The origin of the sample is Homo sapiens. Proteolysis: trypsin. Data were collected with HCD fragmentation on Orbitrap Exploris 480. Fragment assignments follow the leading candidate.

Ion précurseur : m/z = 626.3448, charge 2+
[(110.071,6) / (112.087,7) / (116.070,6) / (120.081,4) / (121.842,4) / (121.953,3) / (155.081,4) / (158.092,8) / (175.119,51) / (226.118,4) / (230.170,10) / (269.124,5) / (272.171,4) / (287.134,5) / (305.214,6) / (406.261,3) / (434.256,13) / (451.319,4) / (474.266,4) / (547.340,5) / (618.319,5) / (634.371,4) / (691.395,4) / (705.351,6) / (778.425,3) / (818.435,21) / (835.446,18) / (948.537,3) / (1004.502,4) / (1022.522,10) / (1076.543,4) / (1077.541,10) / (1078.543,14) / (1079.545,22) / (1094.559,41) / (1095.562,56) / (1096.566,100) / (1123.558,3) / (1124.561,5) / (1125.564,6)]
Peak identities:
ion	m/z
immonium R-17	112.087
y1-17	158.092
y1	175.119
y2-17	287.134
whole tag	305.214
a1	406.261
b1	434.256
y4	474.266
b2	547.340
y6	618.319
b3	634.371
b4	691.395
y7	705.351
b5	778.425
y8	818.435
b6	835.446
b7	948.537
Sequence: (tmtpro)-ELSGSGLER, probability 99%
Mods: a TMTpro tag on the N-terminus; Elemental formula: C46[13C]7H91N13[15N]2O19; Precursor error: -3.3 ppm; Share of listed intensity explained: 34%; Bond coverage: 8 of 8; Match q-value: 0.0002; Protein: Conserved oligomeric Golgi complex subunit 8 (COG8, Q96MW5); Order taken from the database: none